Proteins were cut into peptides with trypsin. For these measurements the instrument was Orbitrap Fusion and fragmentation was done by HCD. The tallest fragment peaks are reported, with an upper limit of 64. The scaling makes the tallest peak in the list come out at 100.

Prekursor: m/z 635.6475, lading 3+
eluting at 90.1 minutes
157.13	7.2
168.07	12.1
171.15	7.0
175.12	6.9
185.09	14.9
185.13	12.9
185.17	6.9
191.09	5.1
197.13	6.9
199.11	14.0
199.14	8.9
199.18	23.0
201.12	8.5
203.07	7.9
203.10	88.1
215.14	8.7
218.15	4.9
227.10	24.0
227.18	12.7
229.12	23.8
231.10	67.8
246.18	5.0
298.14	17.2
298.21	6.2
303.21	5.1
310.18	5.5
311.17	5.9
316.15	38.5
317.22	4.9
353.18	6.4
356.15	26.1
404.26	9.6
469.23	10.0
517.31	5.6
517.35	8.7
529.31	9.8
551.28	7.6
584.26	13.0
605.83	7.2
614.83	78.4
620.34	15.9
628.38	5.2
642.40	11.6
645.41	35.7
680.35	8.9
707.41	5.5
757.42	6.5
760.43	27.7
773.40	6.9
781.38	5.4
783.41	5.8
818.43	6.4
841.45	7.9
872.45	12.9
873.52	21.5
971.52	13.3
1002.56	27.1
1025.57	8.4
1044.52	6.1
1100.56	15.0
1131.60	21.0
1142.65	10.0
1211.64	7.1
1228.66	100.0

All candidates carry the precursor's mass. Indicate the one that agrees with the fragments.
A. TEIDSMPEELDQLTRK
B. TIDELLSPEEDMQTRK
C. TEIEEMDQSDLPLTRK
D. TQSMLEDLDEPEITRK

Choice A, TEIDSMPEELDQLTRK. Ion matches (b and y): 13 for A, 3 for B, 6 for C and 3 for D.

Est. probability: 0.99
Matched peaks: 197.13 [internal LT-18] | 199.11 [internal PE-28] | 201.12 [internal ID-28] | 203.07 [internal DS] | 203.10 [a2] | 215.14 [internal LT] | 227.10 [internal PE] | 229.12 [internal ID] | 231.10 [b2] | 298.14 [internal IDS-18] | 303.21 [y2] | 316.15 [internal IDS] | 356.15 [internal PEE] | 404.26 [y3] | 469.23 [internal PEEL] | 517.35 [y4] | 584.26 [internal PEELD] | 605.83 [y10-18^2] | 614.83 [y10^2] | 628.38 [y5-17] | 645.41 [y5] | 680.35 [y11^2] | 760.43 [y6] | 781.38 [y13^2] | 873.52 [y7] | 1002.56 [y8] | 1131.60 [y9] | 1211.64 [y10-17] | 1228.66 [y10]
Further peaks fit a co-eluting peptide: IAIVDDLPGVTR (2+, m/z 634.86): 175.12 [y1] | 185.13 [b2] | 298.21 [b3] | 529.31 [y5] | 642.40 [y6] | 757.42 [y7] | 872.45 [y8] | 971.52 [y9]